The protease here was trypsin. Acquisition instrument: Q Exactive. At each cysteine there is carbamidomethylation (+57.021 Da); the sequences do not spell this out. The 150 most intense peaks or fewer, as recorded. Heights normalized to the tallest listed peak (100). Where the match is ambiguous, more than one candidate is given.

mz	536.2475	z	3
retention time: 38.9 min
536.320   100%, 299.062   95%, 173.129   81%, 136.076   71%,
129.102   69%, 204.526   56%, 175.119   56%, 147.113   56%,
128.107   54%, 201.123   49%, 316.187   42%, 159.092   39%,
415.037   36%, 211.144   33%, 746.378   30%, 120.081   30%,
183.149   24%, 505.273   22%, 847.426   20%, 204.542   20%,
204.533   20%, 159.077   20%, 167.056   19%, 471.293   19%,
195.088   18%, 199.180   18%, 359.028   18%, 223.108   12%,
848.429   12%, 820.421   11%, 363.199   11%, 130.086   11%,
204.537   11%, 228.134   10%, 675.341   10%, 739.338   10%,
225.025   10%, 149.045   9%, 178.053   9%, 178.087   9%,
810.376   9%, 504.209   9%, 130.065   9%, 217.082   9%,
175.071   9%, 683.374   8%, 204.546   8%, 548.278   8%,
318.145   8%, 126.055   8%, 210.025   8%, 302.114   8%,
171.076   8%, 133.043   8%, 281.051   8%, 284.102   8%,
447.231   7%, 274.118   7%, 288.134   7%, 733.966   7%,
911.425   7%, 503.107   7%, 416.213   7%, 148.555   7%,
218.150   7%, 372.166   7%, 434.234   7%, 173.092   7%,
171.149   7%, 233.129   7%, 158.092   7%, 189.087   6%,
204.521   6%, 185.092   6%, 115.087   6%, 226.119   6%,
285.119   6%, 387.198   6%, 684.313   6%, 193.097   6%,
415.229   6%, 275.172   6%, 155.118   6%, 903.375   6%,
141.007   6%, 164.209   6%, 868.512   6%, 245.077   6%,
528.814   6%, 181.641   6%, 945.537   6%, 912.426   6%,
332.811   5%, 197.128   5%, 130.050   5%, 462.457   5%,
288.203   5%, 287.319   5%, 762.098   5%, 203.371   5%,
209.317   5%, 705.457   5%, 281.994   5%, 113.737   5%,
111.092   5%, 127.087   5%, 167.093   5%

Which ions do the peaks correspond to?
175.119: y_1 +R | 363.199: y_3 +TS | 434.234: y_4 +A | 505.273: y_5 +A | 739.338: y_7 +SM(ox) | 810.376: y_8 +A | 911.425: y_9 +T | 201.123: b_2 +VT | 158.092: y_1-NH3 | 318.145: y_6-NH3^2 | 675.341: y_7-CH4SO | 746.378: y_8-CH4SO | 847.426: y_9-CH4SO | 173.129: a_2 | 159.092: immonium W | 848.429: y_9-CH4SO iso1 | 912.426: y_9 iso1

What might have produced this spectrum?
1) VTWDGHTASM(ox)AATSR, 0.99

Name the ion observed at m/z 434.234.
m/z 434.234 is due to y_4, that is, the last 4 residues (ATSR), charge 1+.

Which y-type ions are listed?
y1, y3, y4, y5, y7, y8 and y9.